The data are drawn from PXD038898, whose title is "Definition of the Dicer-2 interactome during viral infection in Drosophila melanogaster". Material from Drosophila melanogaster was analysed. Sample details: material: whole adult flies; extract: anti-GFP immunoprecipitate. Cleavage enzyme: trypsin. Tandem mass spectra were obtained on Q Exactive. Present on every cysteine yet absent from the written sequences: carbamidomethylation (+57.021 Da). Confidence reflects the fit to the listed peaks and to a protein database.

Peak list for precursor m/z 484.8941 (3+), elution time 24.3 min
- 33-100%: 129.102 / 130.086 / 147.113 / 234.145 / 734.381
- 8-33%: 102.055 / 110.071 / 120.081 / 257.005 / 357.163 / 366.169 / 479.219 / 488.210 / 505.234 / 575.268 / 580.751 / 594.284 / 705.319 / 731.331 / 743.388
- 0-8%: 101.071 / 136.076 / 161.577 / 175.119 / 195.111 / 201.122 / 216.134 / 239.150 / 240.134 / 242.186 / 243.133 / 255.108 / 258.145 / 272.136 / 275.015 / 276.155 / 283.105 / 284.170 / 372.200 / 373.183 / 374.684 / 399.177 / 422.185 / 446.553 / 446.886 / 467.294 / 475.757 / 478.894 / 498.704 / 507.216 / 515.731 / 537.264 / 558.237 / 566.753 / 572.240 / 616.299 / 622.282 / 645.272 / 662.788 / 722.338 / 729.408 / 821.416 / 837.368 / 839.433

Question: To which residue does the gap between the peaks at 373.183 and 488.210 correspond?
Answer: The gap amounts to 115.027; the matching residue is aspartate (D) at residue mass 115.027.

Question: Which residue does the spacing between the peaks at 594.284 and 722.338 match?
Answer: The difference is 128.054, which corresponds to glutamine (Q), residue mass 128.059.

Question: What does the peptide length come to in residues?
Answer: 12 residues in total.

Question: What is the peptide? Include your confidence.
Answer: DRTDKDQGNFEK - firm, 99%

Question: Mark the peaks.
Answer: 101.071: immonium Q, 102.055: immonium E, 120.081: immonium F, 129.102: y1-H2O, 130.086: y1-NH3, 147.113: y1, 255.108: b2-NH3, 258.145: y2-H2O, 272.136: b2, 276.155: y2, 357.163: b6-H2O^2, 366.169: b6^2, 373.183: b3, 446.553: y11^3, 446.886: y11^3 isotope, 478.894: prec-H2O^3, 479.219: prec-NH3^3, 488.210: b4, 507.216: b9-NH3^2, 515.731: b9^2, 537.264: y4, 580.751: b10-NH3^2, 594.284: y5, 616.299: b5, 645.272: b11-NH3^2, 705.319: y6-NH3, 722.338: y6, 731.331: b6, 837.368: y7